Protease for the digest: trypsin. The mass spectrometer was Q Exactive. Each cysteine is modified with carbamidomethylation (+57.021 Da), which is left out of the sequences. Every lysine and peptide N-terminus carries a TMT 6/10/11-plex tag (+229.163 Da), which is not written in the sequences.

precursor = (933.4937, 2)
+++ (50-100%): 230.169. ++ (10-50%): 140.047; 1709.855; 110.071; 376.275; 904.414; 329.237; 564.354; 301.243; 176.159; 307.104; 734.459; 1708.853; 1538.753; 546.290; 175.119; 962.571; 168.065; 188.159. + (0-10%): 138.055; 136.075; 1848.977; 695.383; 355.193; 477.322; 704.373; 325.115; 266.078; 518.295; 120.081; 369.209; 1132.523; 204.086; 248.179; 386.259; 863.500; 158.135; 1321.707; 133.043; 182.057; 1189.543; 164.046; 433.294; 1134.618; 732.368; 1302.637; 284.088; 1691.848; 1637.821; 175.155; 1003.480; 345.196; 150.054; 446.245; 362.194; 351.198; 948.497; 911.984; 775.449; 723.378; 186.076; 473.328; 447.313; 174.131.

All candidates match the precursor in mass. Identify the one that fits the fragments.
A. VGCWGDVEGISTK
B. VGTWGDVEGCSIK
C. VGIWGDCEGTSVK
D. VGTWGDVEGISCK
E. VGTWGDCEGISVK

VGCWGDVEGISTK, option A. Matches among the b and y ions: 16 for A, 3 for B, 3 for C, 3 for D and 3 for E.

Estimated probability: 99%
Peak assignments: 133.04 -> imm C(cam), 230.17 -> whole tag, 301.24 -> a1, 329.24 -> b1, 376.28 -> y1, 386.26 -> b2, 477.32 -> y2, 518.30 -> a3, 546.29 -> b3, 564.35 -> y3, 704.37 -> a4, 732.37 -> b4, 734.46 -> y5, 863.50 -> y6, 904.41 -> b6, 962.57 -> y7, 1003.48 -> b7, 1132.52 -> b8, 1134.62 -> y9, 1189.54 -> b9, 1302.64 -> b10